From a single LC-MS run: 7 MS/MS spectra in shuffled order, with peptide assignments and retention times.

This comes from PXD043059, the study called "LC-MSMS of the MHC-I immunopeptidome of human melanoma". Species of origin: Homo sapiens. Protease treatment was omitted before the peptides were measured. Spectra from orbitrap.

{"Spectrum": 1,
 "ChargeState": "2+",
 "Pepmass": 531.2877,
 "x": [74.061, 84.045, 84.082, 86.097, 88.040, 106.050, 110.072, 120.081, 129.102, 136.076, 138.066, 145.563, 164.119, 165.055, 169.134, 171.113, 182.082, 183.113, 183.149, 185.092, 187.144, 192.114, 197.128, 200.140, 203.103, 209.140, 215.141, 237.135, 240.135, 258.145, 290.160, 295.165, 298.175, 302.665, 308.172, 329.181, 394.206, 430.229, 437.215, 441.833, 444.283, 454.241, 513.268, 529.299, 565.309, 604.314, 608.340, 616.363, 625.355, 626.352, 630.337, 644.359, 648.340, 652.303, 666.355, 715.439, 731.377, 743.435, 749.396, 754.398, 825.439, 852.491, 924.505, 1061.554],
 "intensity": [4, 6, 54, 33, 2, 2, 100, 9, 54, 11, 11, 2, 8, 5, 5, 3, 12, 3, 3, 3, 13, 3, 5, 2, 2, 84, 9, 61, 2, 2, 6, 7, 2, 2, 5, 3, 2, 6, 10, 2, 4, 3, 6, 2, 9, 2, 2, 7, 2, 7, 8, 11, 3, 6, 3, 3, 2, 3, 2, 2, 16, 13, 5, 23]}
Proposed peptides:
1. HVAEKTTLY | 99%
Assigned peaks:
74.06	Imm-T
84.05	Imm-E-H2O
84.08	Imm-K-NH3
86.10	Imm-L/I
110.07	Imm-H
136.08	Imm-Y
171.11	internal VA
182.08	y1
185.09	internal TT-H2O
187.14	internal TL-CO
197.13	internal TL-H2O
203.10	internal TT
209.14	a2
215.14	internal TL
237.14	b2
240.14	internal EK-H2O
258.15	internal EK
290.16	b3-H2O
295.17	y2
308.17	b3
329.18	internal AEK
430.23	internal AEKT
437.22	b4
444.28	internal KTTL
454.24	y8-NH3++
565.31	b5
625.36	y5
666.36	b6
749.40	b7-H2O
754.40	y6
825.44	y7
924.51	y8
tR = 35.0 min

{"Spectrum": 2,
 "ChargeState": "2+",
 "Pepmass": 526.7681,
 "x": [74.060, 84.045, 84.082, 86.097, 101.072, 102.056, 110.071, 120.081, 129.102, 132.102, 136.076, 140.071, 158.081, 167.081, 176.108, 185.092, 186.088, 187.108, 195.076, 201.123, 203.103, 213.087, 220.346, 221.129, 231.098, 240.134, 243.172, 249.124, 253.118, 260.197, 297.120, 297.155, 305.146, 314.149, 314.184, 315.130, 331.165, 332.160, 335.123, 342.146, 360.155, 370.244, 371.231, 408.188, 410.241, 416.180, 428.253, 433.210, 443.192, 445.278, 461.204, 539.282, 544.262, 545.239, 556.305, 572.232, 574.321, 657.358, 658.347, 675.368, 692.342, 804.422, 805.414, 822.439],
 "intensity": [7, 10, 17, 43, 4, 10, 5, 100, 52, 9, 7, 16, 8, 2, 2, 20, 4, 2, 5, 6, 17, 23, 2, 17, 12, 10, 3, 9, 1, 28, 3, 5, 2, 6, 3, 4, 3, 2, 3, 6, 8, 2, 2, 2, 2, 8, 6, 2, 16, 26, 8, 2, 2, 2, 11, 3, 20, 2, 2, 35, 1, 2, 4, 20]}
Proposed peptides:
1. ETFTEGQKL | 99%
Assigned peaks:
74.06	Imm-T
84.05	Imm-E-H2O
84.08	Imm-K-NH3
86.10	Imm-L/I
101.07	Imm-Q
102.06	a1
120.08	Imm-F
132.10	y1
186.09	internal GQ
203.10	a2
213.09	b2-H2O
221.13	internal TF-CO
231.10	b2
243.17	y2-NH3
249.12	internal TF
260.20	y2
297.12	internal EGQ-H2O
314.18	internal GQK
315.13	internal EGQ
360.16	b3-H2O
370.24	y3-H2O
371.23	y3-NH3
416.18	internal TEGQ
428.25	y4-NH3
445.28	y4
461.20	b4-H2O
556.31	y5-H2O
574.32	y5
657.36	y6-H2O
658.35	y6-NH3
675.37	y6
804.42	y7-H2O
805.41	y7-NH3
822.44	y7
tR = 49.1 min

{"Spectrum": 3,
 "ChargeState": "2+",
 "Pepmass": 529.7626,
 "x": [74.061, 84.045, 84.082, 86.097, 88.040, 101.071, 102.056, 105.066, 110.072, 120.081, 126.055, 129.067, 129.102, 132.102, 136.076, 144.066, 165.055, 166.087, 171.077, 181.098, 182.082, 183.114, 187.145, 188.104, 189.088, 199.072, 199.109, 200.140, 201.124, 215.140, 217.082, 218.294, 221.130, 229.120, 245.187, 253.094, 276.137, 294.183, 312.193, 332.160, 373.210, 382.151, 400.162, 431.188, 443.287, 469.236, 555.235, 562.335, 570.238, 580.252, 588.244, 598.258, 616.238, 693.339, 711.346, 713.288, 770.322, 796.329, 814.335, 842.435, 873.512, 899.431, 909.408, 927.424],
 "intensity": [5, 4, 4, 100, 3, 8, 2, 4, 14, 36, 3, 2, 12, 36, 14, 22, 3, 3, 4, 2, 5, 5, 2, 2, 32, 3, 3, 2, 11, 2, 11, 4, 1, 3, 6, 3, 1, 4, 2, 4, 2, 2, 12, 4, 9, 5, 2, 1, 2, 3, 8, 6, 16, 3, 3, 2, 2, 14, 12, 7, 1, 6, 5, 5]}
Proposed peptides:
1. DTFDHPTLI | 99%
Assigned peaks:
74.06	Imm-T
86.10	Imm-L/I
88.04	a1
110.07	Imm-H
120.08	Imm-F
132.10	y1
181.10	internal PT-H2O
187.15	internal TL-CO
189.09	a2
199.07	b2-H2O
199.11	internal PT
215.14	internal TL
217.08	b2
245.19	y2
253.09	internal DH
294.18	internal PTL-H2O
312.19	internal PTL
400.16	internal FDH
443.29	y4
562.34	y5-H2O
588.24	a5
616.24	b5
713.29	b6
796.33	b7-H2O
814.34	b7
842.44	y7
899.43	a8
909.41	b8-H2O
927.42	b8
tR = 75.5 min

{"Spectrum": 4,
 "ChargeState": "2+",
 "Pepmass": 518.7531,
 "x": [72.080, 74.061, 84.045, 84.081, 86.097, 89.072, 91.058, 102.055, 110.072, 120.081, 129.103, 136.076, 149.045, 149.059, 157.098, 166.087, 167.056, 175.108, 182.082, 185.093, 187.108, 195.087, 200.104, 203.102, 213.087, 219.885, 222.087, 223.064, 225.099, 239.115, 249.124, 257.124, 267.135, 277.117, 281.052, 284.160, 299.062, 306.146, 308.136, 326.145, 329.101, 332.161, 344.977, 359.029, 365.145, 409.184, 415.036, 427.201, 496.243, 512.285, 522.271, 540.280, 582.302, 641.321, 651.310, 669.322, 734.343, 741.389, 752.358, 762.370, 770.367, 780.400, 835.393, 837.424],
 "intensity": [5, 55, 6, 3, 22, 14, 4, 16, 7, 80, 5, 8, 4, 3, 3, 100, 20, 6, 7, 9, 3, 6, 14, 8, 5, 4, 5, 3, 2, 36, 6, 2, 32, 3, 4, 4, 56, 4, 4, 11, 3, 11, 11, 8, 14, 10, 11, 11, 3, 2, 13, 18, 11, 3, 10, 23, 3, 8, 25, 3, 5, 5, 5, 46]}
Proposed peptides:
1. THSTLETTF | 99%
Assigned peaks:
74.06	a1
84.05	Imm-E-H2O
86.10	Imm-L/I
102.06	Imm-E
110.07	Imm-H
120.08	Imm-F
166.09	y1
175.11	internal TT-CO
185.09	internal TT-H2O
203.10	internal TT
225.10	internal HS
239.12	b2
249.12	y2-H2O
267.14	y2
308.14	b3-H2O
326.15	b3
409.18	b4-H2O
427.20	b4
512.29	a5
522.27	b5-H2O
540.28	b5
651.31	b6-H2O
669.32	b6
752.36	b7-H2O
770.37	b7
tR = 54.7 min

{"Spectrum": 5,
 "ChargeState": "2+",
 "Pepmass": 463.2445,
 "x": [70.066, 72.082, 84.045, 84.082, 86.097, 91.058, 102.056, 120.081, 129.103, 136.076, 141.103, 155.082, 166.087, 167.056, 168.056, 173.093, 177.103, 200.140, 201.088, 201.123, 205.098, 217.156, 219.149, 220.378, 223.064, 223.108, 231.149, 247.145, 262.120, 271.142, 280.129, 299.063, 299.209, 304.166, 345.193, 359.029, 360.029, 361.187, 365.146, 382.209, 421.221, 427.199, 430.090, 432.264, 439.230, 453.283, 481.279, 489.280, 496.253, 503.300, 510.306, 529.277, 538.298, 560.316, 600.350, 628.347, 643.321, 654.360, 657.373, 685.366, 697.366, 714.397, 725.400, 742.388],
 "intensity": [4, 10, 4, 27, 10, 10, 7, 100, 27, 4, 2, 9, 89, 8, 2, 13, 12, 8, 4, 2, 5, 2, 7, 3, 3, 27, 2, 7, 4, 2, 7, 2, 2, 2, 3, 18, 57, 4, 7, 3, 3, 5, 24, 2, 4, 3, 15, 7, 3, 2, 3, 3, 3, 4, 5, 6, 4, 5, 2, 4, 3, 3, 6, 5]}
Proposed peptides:
1. EAAKVFGGF | 99%
Assigned peaks:
72.08	Imm-V
84.05	Imm-E-H2O
84.08	Imm-K-NH3
102.06	a1
120.08	Imm-F
166.09	y1
173.09	a2
200.14	internal AK
201.09	b2
205.10	y2-H2O
219.15	internal VF-CO
223.11	y2
247.15	internal VF
262.12	y3-H2O
280.13	y3
299.21	internal AKV
304.17	internal VFG
361.19	internal VFGG
382.21	b4-H2O
427.20	y4
432.26	internal KVFG
481.28	b5-H2O
628.35	b6-H2O
654.36	y6
685.37	b7-H2O
725.40	y7
742.39	b8-H2O
tR = 69.0 min

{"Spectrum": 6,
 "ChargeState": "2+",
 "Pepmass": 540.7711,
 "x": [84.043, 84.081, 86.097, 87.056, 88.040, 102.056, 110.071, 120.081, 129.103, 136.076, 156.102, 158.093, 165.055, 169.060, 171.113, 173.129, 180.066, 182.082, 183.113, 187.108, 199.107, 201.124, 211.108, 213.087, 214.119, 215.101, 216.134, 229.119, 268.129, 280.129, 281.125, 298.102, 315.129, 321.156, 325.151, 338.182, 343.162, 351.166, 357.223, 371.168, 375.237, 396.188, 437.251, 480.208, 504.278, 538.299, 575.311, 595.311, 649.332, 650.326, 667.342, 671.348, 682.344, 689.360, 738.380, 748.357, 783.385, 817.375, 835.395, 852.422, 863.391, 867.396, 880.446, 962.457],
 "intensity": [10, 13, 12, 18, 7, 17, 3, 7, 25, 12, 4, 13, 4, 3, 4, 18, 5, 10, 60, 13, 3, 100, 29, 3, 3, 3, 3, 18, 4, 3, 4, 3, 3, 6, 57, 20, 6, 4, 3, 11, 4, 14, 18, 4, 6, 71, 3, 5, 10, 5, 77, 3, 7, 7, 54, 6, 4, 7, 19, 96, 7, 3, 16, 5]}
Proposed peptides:
1. EVNAETVRY | 99%
Assigned peaks:
87.06	Imm-N
102.06	a1
136.08	Imm-Y
182.08	y1
201.12	a2
211.11	b2-H2O
214.12	internal VN
229.12	b2
315.13	internal NAE
321.16	y2-NH3
325.15	b3-H2O
338.18	y2
343.16	b3
357.22	internal TVR
396.19	b4-H2O
437.25	y3
538.30	y4
649.33	y5-H2O
667.34	y5
738.38	y6
835.40	y7-NH3
852.42	y7
tR = 45.5 min

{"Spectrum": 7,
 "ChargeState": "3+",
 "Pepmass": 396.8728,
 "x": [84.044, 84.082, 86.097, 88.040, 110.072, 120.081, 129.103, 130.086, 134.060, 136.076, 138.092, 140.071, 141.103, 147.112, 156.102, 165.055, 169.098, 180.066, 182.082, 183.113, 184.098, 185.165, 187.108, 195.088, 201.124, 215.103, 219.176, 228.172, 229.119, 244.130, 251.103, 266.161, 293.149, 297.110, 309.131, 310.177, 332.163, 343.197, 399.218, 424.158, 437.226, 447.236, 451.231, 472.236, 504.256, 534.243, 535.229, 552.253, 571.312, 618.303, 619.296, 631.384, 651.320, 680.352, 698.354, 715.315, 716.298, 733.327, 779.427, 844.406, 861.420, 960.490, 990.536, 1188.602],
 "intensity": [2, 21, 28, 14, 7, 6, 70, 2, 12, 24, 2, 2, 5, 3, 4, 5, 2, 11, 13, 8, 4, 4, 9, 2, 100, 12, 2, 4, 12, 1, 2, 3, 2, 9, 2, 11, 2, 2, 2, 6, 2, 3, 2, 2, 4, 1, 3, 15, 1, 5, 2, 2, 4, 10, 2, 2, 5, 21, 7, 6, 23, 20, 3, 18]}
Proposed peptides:
1. DLVKDNGHKY | 99%
Assigned peaks:
84.08	Imm-K-NH3
86.10	Imm-L/I
88.04	a1
110.07	Imm-H
136.08	Imm-Y
182.08	y1
195.09	internal GH
201.12	a2
228.17	internal VK
229.12	b2
244.13	internal KD
266.16	internal HK
293.15	y2-NH3
309.13	internal NGH
310.18	y2
343.20	internal VKD
424.16	internal DNGH
437.23	internal NGHK
447.24	y3
472.24	y8-NH3++
504.26	y4
571.31	b5
618.30	y5
715.32	y6-H2O
716.30	y6-NH3
733.33	y6
844.41	y7-NH3
861.42	y7
960.49	y8
1188.60	p
tR = 28.6 min